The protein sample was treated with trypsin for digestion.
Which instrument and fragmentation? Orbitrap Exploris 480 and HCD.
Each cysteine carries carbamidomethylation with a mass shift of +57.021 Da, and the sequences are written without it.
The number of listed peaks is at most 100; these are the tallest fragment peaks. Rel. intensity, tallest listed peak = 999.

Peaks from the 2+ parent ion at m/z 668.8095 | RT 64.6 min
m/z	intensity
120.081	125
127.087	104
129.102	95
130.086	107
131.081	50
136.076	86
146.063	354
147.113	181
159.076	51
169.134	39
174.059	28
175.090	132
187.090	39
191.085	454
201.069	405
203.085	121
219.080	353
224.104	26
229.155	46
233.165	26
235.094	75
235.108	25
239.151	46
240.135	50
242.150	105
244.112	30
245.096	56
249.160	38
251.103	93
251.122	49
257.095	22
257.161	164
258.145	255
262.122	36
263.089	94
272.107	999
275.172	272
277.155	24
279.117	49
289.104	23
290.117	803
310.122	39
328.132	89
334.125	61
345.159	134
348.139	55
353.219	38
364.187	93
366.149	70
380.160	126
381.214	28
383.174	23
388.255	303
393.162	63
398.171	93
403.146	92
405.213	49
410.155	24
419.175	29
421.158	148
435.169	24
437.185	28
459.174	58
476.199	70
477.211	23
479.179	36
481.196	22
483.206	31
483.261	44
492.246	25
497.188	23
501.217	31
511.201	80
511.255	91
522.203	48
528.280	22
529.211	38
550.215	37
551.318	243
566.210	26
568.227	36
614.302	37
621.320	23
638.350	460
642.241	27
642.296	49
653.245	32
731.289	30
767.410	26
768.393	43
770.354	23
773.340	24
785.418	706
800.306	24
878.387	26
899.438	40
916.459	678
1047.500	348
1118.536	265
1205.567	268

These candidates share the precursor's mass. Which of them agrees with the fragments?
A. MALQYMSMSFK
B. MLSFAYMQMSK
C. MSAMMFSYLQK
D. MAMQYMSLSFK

Candidate C. b and y ions that find a matching peak: 4 for A, 2 for B, 13 for C and 5 for D.

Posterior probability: 0.99
Annotated peaks: {"imm F": 120.08, "y1-H2O": 129.10, "y1-NH3": 130.09, "internal SA-CO": 131.08, "imm Y": 136.08, "y1": 147.11, "internal SA": 159.08, "internal AM-CO": 175.09, "a2": 191.09, "b2-H2O": 201.07, "internal AM": 203.09, "b2": 219.08, "internal MM-CO": 235.09, "internal FS": 235.11, "internal LQ": 242.15, "internal YL-CO": 249.16, "internal SY": 251.10, "internal MF-CO": 251.12, "y2-H2O": 257.16, "y2-NH3": 258.15, "a3": 262.12, "internal MM": 263.09, "b3-H2O": 272.11, "y2": 275.17, "internal YL": 277.16, "internal MF": 279.12, "b3": 290.12, "internal AMM": 334.13, "internal MFS-H2O": 348.14, "internal SYL": 364.19, "internal MFS": 366.15, "internal FSY-H2O": 380.16, "y3": 388.26, "a4": 393.16, "internal FSY": 398.17, "b4-H2O": 403.15, "internal YLQ": 405.21, "internal MMF": 410.16, "b4": 421.16, "internal AMMF": 481.20, "internal SYLQ": 492.25, "internal MMFS": 497.19, "internal FSYL": 511.26, "internal MFSY": 529.21, "y4": 551.32, "y5-NH3": 621.32, "y5": 638.35, "y6-H2O": 767.41, "y6-NH3": 768.39, "y6": 785.42, "y7-NH3": 899.44, "y7": 916.46, "y8": 1047.50, "y9": 1118.54, "y10": 1205.57}